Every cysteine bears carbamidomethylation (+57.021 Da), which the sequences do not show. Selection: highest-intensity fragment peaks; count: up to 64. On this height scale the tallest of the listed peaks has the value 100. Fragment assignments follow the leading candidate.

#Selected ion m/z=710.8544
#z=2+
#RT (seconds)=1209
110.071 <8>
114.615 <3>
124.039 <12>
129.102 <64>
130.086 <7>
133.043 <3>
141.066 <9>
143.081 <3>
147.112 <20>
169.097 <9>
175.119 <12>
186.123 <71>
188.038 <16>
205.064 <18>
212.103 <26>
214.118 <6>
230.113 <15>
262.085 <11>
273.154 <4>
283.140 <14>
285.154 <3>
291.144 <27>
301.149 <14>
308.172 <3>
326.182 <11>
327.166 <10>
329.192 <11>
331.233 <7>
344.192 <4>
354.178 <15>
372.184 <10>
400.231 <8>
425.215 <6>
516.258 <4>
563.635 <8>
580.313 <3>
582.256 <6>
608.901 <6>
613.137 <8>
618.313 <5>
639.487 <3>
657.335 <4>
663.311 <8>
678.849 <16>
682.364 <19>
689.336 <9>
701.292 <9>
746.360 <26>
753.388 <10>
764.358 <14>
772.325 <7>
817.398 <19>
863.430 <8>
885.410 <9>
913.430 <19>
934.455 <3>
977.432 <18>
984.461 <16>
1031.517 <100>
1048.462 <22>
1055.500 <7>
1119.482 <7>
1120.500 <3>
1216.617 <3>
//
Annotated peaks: y1 +K (147.11), y3 +AI (331.23), y6 +GCD (663.31), y7 +T (764.36), y8 +V (863.43), y9 +A (934.46), y10 +P (1031.52), y10++ (516.26), y11++ +K (580.31), y12 +G (1216.62), b2 +GM(ox) (205.06), b3 +G (262.09), b7 (657.34), y1-H2O (129.10), y1-NH3 (130.09), y7-H2O (746.36), b2-CH4SO (141.07), b4-CH4SO (326.18), prec-CH4SO++ (678.85), C(cam) immonium (133.04)
Possible identities:
1) GM(ox)GKPAVTGCDAIK (probable, 90%)
Modifications: oxidation on M2
Molecular formula: C58H101N17O20S2
Calculated mass: 1419.6850 Da
Explained intensity: 39%
Bonds covered: 9 of 13
Order taken from the database: G1-M2, G9-D11, A12-I13

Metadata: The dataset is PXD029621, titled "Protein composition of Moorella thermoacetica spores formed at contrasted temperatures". Sampled organism(s): Moorella thermoacetica ATCC 39073. Sample conditions: strain: ATCC 39073; material: spores; treatment: sporulation at 55 °C; medium: meat liver agar; extract: total spore protein extract. The peptides come from proteins digested with trypsin. Acquired on Exactive Plus with HCD.